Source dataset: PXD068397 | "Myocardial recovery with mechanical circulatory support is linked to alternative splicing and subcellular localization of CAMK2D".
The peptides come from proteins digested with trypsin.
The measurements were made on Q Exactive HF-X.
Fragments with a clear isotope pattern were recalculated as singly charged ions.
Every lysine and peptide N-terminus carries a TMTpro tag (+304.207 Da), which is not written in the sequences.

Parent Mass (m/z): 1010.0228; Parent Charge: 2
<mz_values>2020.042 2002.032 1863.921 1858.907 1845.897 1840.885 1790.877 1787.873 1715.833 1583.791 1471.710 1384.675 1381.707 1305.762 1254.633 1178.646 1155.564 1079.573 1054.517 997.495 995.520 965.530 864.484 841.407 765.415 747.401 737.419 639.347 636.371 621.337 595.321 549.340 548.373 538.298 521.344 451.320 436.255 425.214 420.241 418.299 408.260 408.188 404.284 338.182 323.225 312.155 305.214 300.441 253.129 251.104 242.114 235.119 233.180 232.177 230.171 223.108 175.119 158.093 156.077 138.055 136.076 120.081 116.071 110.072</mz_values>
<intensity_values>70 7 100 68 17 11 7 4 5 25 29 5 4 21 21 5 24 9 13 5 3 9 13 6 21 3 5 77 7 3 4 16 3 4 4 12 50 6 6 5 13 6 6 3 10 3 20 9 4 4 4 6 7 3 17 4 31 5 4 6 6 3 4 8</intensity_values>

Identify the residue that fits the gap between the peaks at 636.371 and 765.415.
A residue mass of 129.043, that of glutamate (E), matches the observed gap of 129.044.

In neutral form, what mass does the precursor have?
A neutral mass of 2018.031 Da follows from (m/z − 1.00728) × 2.

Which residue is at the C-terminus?
Arginine [R].

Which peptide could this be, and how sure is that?
* MISEVTGGVSDTISYR: 99%

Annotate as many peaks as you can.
[(639.35, "y5"), (436.26, "b1"), (175.12, "y1"), (1583.79, "y15"), (1155.56, "y11"), (1254.63, "y12"), (765.42, "b4"), (305.21, "cleaved tag"), (549.34, "b2"), (864.48, "b5"), (1054.52, "y10"), (408.26, "a1"), (965.53, "b6"), (1079.57, "b8"), (636.37, "b3"), (841.41, "y7"), (408.19, "y3-NH3"), (425.21, "y3"), (136.08, "imm. Y"), (1178.65, "b9"), (158.09, "y1-NH3"), (737.42, "a4"), (997.50, "y9"), (223.11, "int SY-CO"), (538.30, "y4"), (251.10, "int SY"), (521.34, "a2"), (747.40, "b4-H2O"), (338.18, "y2"), (621.34, "y5-H2O")]